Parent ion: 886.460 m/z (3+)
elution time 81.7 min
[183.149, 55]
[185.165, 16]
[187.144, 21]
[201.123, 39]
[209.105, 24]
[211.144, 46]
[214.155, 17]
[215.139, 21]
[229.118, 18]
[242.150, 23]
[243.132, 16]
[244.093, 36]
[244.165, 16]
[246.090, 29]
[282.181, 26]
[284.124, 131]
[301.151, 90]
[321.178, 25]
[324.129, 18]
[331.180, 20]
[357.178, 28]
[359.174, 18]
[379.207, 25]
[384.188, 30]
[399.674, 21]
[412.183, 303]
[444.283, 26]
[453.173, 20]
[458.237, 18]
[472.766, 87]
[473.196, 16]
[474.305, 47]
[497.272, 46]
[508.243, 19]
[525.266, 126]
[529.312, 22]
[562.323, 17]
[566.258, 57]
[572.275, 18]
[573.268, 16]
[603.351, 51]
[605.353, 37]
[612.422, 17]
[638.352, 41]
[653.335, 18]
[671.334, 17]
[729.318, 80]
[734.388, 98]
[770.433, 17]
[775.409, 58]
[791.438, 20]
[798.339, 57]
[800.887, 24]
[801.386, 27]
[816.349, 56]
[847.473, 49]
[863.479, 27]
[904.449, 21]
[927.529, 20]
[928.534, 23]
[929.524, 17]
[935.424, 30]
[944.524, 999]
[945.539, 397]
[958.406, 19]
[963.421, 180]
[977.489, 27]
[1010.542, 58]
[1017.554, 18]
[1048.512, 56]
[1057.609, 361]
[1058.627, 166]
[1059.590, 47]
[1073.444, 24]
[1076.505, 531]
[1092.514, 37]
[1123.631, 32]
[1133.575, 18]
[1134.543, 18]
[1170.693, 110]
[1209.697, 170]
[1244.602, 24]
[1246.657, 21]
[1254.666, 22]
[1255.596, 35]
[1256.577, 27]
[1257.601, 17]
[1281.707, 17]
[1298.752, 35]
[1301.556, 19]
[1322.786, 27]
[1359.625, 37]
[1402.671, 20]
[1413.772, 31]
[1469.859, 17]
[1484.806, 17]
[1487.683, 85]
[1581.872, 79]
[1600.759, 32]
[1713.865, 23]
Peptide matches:
1. HADELYSFLPADQIIPLMETVVR - near certain
Theoretical neutral mass: 2656.3571 Da
Intensity explained: 68%
Residues the ladder does not order: H1-A2, T20-R23
Fragment annotation: y4 at 474.305; y5 at 603.351; y6 at 734.388; y7 at 847.473; y8 at 944.524; y8(2+) at 472.766; y9 at 1057.609; y9(2+) at 529.312; y10 at 1170.693; y11 at 1298.752; y12 at 1413.772; y13 at 1484.806; y14 at 1581.872; y14(2+) at 791.438; b2 at 209.105; b3 at 324.129; b4 at 453.173; b5 at 566.258; b6 at 729.318; b7 at 816.349; b8 at 963.421; b9 at 1076.505; b11 at 1244.602; b12 at 1359.625; b13 at 1487.683; b14 at 1600.759; b14(2+) at 800.887; b15 at 1713.865; b7-18 at 798.339; b7-18(2+) at 399.674; b20-17(2+) at 1134.543; a8 at 935.424; a9 at 1048.512; int LP-28 at 183.149; int TV at 201.123; int LP at 211.144; int QI-28 at 214.155; int QI at 242.150; int DQ at 244.093; int LPA at 282.181; int PAD at 284.124; int DQI at 357.178; int PADQ at 412.183; int PADQI at 525.266; int PLMET at 572.275; int PADQII at 638.352; b14(2+) iso1 at 801.386

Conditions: Organism(s): Maribacter sp. MAR_2009_72. Recorded for this sample: strain: MAR_2009_72 (DSM 29384); material: cells; medium: HaHa_100V with 0.3 g/L casamino acids; treatment: galactose; dose: 2 g/L; time: harvest at OD600 0.25. The digesting enzyme was trypsin. Precursors were fragmented using HCD; instrument: Q Exactive HF.